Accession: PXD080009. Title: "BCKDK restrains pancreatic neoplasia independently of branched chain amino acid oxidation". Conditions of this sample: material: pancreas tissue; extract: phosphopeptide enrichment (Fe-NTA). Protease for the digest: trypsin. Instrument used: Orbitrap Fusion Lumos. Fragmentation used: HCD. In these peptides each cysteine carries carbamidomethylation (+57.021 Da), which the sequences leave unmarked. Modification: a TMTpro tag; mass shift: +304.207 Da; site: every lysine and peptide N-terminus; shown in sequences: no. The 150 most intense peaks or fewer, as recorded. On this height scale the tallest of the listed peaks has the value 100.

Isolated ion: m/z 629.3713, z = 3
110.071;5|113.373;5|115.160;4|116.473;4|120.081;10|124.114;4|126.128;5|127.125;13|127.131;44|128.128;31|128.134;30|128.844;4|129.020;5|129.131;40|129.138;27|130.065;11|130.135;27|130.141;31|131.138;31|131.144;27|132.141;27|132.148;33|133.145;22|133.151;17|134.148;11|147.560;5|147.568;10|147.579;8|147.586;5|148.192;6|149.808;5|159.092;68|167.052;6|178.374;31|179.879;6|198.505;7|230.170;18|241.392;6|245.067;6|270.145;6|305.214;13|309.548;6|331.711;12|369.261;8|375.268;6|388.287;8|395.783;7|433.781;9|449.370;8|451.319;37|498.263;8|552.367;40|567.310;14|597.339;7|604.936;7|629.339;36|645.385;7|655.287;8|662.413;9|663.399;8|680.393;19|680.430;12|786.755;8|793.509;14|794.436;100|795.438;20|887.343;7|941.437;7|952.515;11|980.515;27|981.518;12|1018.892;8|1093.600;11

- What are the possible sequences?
  #1 DFINWLIQTK | 99%

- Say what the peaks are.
  120.081 (imm. F); 126.128 (reporter ion); 127.125 (reporter ion); 127.131 (reporter ion); 128.128 (reporter ion); 128.134 (reporter ion); 129.131 (reporter ion); 129.138 (reporter ion); 130.135 (reporter ion); 130.141 (reporter ion); 131.138 (reporter ion); 131.144 (reporter ion); 132.141 (reporter ion); 132.148 (reporter ion); 133.145 (reporter ion); 133.151 (reporter ion); 134.148 (reporter ion); 159.092 (imm. W); 305.214 (tag ion); 331.711 (y3-H2O²⁺); 451.319 (y1); 552.367 (y2); 567.310 (b2); 662.413 (y3-H2O); 663.399 (y3-NH3); 680.393 (b3); 680.430 (y3); 793.509 (y4); 794.436 (b4); 795.438 (b4 isotope); 952.515 (a5); 980.515 (b5); 981.518 (b5 isotope); 1093.600 (b6)